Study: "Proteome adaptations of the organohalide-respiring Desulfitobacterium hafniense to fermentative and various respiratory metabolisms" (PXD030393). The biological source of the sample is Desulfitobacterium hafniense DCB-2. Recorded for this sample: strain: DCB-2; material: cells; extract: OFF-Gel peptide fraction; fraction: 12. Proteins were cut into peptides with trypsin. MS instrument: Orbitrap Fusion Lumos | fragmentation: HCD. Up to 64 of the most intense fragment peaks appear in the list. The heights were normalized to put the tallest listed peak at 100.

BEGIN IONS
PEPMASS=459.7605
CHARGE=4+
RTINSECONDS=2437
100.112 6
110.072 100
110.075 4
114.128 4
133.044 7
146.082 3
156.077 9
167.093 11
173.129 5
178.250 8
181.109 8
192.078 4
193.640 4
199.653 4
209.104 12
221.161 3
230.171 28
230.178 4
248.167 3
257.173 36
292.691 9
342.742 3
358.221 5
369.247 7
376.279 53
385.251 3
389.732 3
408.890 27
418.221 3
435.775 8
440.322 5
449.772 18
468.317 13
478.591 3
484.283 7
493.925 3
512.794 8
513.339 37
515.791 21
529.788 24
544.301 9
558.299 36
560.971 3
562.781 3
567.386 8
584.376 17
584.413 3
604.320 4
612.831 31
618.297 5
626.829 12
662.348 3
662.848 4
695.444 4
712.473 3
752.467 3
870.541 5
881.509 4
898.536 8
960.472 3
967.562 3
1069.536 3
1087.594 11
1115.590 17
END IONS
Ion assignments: 376.28 [y1+ +K(+229.16)]; 513.34 [y2+ +H]; 257.17 [y2++]; 584.38 [y3+ +A]; 292.69 [y3++]; 389.73 [y5++ +GH]; 562.78 [y8++ +GEC(+57.02)]; 193.64 [b1++ +(+229.16)-R]; 584.41 [b3+ +VV]; 712.47 [b4+ +Q]; 385.25 [b5++ +G]; 898.54 [b6+ +E]; 449.77 [b6++]; 529.79 [b7++ +C(+57.02)]; 1115.59 [b8+ +G]; 558.30 [b8++]; 626.83 [b9++ +H]; 418.22 [b9+++]; 662.35 [b10++ +A]; 618.30 [y9-NH3++]; 468.32 [b2-NH3+]; 567.39 [b3-NH3+]; 695.44 [b4-NH3+]; 752.47 [b5-NH3+]; 881.51 [b6-NH3+]; 870.54 [a6+]; 1087.59 [a8+]; 181.11 [internal HA-CO]; 209.10 [internal HA]; 110.07 [H immonium]; 133.04 [C(cam) immonium]; 230.17 [cleaved tag]; 662.85 [b10++ isotope]
Candidate sequences:
  (+229.16)-RVVQGEC(+57.02)GHAHK(+229.16): very high
Formula: C72[13C]8H132N24[15N]2O21S; Monoisotopic mass: 1834.9990 Da; Mass error: +7.5 ppm; Matched intensity: 70%; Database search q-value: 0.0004; Protein: 4Fe-4S ferredoxin (Dhaf_0249, B8G0P8); Protein positions: 339-350